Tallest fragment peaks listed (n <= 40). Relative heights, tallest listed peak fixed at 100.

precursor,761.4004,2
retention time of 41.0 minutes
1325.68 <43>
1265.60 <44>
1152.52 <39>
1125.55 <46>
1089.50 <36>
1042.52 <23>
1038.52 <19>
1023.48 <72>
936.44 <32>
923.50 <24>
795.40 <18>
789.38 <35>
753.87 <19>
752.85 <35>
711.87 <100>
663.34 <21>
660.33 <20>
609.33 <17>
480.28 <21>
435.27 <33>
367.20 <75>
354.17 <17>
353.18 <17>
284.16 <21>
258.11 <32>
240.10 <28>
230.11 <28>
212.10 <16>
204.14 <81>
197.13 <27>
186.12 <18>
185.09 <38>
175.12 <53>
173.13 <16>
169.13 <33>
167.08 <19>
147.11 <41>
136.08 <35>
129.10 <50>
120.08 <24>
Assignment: VPSLSDKWEIYGK
Reliability: 99%
Elemental formula: C71H108N16O21
Theoretical neutral mass: 1520.7875 Da
Mass error: -0.8 ppm
Share of listed intensity explained: 56%
Backbone bonds with an ion: 12 of 12
Observed mass: 1520.786 Da
Order not shown by the fragments: none
Identified fragments:
1325.68 <43> "y11"
1265.60 <44> "unassigned"
1152.52 <39> "unassigned"
1125.55 <46> "y9"
1089.50 <36> "unassigned"
1042.52 <23> "b9"
1038.52 <19> "y8"
1023.48 <72> "unassigned"
936.44 <32> "unassigned"
923.50 <24> "y7"
795.40 <18> "y6"
789.38 <35> "unassigned"
753.87 <19> "unassigned"
752.85 <35> "unassigned"
711.87 <100> "y12(2+)"
663.34 <21> "y11(2+)"
660.33 <20> "unassigned"
609.33 <17> "y5"
480.28 <21> "y4"
435.27 <33> "unassigned"
367.20 <75> "y3"
354.17 <17> "unassigned"
353.18 <17> "unassigned"
284.16 <21> "b3"
258.11 <32> "unassigned"
240.10 <28> "unassigned"
230.11 <28> "unassigned"
212.10 <16> "unassigned"
204.14 <81> "y2"
197.13 <27> "b2"
186.12 <18> "y2-18"
185.09 <38> "int. PS"
175.12 <53> "unassigned"
173.13 <16> "unassigned"
169.13 <33> "a2"
167.08 <19> "int. PS-18"
147.11 <41> "y1"
136.08 <35> "Y immonium"
129.10 <50> "y1-18"
120.08 <24> "unassigned"
Probably mixed in: QELESFEENIER, 2+, precursor 761.85. Ions: 175.12 is y1, 258.11 is b2, 660.33 is y5, 789.38 is y6, 936.44 is y7, 1023.48 is y8, 1152.52 is y9, 1265.60 is y10

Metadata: Digest: trypsin. Fragmentation = HCD.